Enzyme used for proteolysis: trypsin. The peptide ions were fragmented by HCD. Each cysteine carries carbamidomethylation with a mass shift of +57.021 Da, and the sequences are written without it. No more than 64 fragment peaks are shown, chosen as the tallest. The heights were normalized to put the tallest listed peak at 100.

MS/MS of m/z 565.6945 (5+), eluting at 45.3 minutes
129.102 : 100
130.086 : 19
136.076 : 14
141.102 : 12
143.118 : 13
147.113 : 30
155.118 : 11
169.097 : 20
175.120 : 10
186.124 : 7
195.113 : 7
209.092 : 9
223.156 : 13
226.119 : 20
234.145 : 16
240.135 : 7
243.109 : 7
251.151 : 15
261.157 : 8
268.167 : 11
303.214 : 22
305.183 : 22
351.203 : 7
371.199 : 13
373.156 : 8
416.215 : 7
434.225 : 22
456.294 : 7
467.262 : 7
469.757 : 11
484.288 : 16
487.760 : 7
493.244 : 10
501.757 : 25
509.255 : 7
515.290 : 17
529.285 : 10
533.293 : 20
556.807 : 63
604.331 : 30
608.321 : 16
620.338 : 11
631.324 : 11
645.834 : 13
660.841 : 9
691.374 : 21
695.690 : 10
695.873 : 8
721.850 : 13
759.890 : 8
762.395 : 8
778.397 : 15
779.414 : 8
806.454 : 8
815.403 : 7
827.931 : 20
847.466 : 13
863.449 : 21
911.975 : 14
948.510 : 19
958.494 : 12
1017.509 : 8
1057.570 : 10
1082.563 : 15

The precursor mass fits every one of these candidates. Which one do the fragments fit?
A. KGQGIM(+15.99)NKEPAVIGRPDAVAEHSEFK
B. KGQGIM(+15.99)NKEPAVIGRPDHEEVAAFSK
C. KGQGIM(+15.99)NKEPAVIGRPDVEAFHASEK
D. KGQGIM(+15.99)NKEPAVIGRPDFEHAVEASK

Selected: D, KGQGIM(+15.99)NKEPAVIGRPDFEHAVEASK. In terms of matched b and y ions, the counts are 14 for A, 16 for B, 15 for C and 19 for D.

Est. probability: 0.99
Ions assigned: 129.10: y1-H2O | 130.09: y1-NH3 | 147.11: y1 | 169.10: b2-NH3 | 186.12: b2 | 234.15: y2 | 243.11: internal-GQG | 268.17: internal-PAV | 305.18: y3 | 371.20: b4 | 416.22: y4-H2O | 434.23: y4 | 456.29: a5 | 467.26: b5-NH3 | 484.29: b5 | 493.24: b9-NH3^2+ | 501.76: b9^2+ | 509.26: y9^2+ | 533.29: y5 | 604.33: y6 | 608.32: y17^3+ | 631.32: b6 | 721.85: y13^2+ | 778.40: y14^2+ | 827.93: y15^2+ | 863.45: y16^2+ | 911.98: y17^2+ | 1017.51: y9